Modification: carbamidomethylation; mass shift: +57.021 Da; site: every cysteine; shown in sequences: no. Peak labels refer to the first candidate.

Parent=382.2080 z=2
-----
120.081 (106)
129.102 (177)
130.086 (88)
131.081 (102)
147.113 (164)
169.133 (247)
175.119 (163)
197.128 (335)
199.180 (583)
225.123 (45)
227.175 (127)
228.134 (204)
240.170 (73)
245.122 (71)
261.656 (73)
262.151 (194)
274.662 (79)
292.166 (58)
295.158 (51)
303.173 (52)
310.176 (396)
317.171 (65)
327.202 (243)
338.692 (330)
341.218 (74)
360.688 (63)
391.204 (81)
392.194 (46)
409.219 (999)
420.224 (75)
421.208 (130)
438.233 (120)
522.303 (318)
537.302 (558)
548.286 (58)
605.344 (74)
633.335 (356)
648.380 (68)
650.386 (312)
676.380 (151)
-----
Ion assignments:
120.081  imm. F
131.081  a2
175.119  y1
245.122  y2-NH3
261.656  y4++
262.151  y2
303.173  y5++
338.692  y6++
391.204  y3-H2O
392.194  y3-NH3
409.219  y3
522.303  y4
605.344  y5
676.380  y6
Likeliest peptide: SAT[Dehydrated]LFSR
Match probability: 0.90
Close rivals: none found
Mods: dehydration on T3
Molecular formula: C34H54N10O10
Calculated monoisotopic mass: 762.4024 Da
Precursor mass error: -1.3 ppm
Share of listed intensity explained: 37%
Bonds covered: 6 of 6
Observed mass: 762.401 Da
Stretches of unproven order: none

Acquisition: Organisms in this study: Homo sapiens and Mus musculus. Experimental condition: strain: C57BL/6; material: cerebellum; genotype: Sacs knockout; extract: whole tissue lysate (8 M urea); method: Orbitrap Exploris 480. Peptides were produced with trypsin as the protease. Peptides were fragmented with HCD.